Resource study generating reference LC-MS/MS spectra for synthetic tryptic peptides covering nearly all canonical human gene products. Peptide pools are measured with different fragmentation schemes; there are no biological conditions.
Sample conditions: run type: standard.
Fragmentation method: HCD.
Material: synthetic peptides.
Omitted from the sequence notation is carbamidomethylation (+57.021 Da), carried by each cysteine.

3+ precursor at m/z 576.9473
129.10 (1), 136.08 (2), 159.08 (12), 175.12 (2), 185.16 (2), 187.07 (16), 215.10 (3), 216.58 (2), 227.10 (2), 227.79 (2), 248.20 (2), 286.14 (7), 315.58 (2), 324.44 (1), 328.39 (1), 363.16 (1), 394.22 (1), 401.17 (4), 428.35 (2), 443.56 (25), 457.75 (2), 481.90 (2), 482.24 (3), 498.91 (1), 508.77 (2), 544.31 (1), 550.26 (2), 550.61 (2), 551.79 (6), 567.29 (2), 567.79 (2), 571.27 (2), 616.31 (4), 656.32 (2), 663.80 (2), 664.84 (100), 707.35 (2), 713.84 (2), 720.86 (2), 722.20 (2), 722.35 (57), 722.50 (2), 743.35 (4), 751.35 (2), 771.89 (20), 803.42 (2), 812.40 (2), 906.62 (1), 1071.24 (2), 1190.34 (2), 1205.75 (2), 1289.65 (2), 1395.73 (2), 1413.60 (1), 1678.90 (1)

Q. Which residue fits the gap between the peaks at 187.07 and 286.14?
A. Subtraction gives 99.07, which matches the residue mass of valine (V) (99.07).

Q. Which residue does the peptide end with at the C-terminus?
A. R, arginine.

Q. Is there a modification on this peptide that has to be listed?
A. No, there is none to report.

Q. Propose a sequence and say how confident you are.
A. DAVDPESTQRPNPFR (firm)

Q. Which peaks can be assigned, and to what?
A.
y11²⁺: 664.84
y12²⁺: 722.35
y13²⁺: 771.89
b2: 187.07
a2: 159.08
b3: 286.14
y9²⁺: 551.79
y10²⁺: 616.31
b4: 401.17
int VD: 215.10
y12³⁺ 13C: 482.24
y11-NH3²⁺: 656.32
p-NH3³⁺: 571.27
y12³⁺: 481.90
y12-NH3²⁺: 713.84
y1: 175.12
int PE: 227.10
y7²⁺: 457.75